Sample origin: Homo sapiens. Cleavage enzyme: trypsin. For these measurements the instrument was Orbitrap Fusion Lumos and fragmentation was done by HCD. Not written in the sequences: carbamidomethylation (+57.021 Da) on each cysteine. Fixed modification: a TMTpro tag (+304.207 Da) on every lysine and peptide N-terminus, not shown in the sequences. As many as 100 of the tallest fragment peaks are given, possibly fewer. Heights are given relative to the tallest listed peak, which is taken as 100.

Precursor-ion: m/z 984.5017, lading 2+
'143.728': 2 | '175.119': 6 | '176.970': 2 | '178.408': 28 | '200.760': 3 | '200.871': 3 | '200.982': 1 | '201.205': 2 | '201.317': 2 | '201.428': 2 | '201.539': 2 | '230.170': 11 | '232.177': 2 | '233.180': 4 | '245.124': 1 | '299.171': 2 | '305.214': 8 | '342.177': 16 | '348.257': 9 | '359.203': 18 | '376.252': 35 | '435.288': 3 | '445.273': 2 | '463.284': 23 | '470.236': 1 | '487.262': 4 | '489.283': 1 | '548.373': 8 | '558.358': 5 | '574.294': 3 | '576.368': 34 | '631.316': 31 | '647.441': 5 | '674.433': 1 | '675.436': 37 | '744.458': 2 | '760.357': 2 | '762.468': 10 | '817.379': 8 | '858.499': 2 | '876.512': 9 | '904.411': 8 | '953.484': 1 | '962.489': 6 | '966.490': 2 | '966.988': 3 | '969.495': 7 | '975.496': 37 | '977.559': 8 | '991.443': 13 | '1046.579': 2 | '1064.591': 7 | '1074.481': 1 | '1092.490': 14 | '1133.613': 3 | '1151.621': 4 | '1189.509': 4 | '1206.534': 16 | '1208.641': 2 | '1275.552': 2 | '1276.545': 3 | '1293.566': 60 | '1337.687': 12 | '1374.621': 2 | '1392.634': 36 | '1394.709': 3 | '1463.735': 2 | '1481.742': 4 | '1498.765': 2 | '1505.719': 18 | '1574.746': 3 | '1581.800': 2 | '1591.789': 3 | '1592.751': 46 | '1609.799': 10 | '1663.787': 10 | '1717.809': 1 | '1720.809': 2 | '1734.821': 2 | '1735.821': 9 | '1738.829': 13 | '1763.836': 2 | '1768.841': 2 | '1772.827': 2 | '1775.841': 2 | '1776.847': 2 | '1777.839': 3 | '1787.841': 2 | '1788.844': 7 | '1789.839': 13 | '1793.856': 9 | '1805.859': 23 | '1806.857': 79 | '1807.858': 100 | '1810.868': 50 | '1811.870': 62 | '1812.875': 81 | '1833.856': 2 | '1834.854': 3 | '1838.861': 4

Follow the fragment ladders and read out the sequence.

The precursor is at m/z 984.5017, its charge is 2+, and its neutral mass is 1966.989 Da.

y ladder (C-terminus first), start = water + proton (19.018):
y1 175.119: +156.101 = R
y3 359.203: +184.084 = possibly P + S (order not shown)
y4 487.262: +128.059 = Q
y5 574.294: +87.032 = S
y6 631.316: +57.022 = G
y7 760.357: +129.041 = E
y8 817.379: +57.022 = G
y9 904.411: +87.032 = S
y10 991.443: +87.032 = S
y11 1092.490: +101.047 = T
y12 1206.534: +114.044 = N
y13 1293.566: +87.032 = S
y14 1392.634: +99.068 = V
y15 1505.719: +113.085 = L/I
y16 1592.751: +87.032 = S
Step from the last y ion to MH+: 375.25 = A with the terminal +304.21

From the N-terminus, the b series, with one proton (1.007) as its origin:
b1 376.252: +375.245 = A with the terminal +304.21
b2 463.284: +87.032 = S
b3 576.368: +113.084 = L/I
b4 675.436: +99.068 = V
b5 762.468: +87.032 = S
b6 876.512: +114.044 = N
b7 977.559: +101.047 = T
b8 1064.591: +87.032 = S
b9 1151.621: +87.030 = S
b10 1208.641: +57.020 = G
b11 1337.687: +129.046 = E
b12 1394.709: +57.022 = G
b13 1481.742: +87.033 = S
b14 1609.799: +128.057 = Q
Final b -> MH+ less water: 340.19 = a gap, left open

What the steps support is ASLVSNTSSGEGSQ{184.084}R; they leave the rest open. L is written for L/I.

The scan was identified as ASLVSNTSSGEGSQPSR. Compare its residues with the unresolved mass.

184.084 Da is PS, whose residues add up to 184.085.
Total: 1966.988 Da calculated, 1966.989 Da from the precursor.

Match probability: 0.99
Identified fragments:
175.119 y1
359.203 y3
487.262 y4
574.294 y5
631.316 y6
760.357 y7
817.379 y8
904.411 y9
991.443 y10
1092.490 y11
1206.534 y12
1293.566 y13
1392.634 y14
1505.719 y15
1592.751 y16
376.252 b1
463.284 b2
576.368 b3
675.436 b4
762.468 b5
876.512 b6
977.559 b7
1064.591 b8
1151.621 b9
1208.641 b10
1337.687 b11
1394.709 b12
1481.742 b13
1609.799 b14
245.124 y2-NH3
342.177 y3-NH3
470.236 y4-NH3
1074.481 y11-H2O
1189.509 y12-NH3
1275.552 y13-H2O
1276.545 y13-NH3
1374.621 y14-H2O
1574.746 y16-H2O
445.273 b2-H2O
558.358 b3-H2O
744.458 b5-H2O
858.499 b6-H2O
1046.579 b8-H2O
1133.613 b9-H2O
1463.735 b13-H2O
1591.789 b14-H2O
1776.847 b16-NH3
348.257 a1
435.288 a2
548.373 a3
647.441 a4
1581.800 a14
975.496 parent-H2O(2+)
305.214 whole tag
1777.839 b16-NH3 13C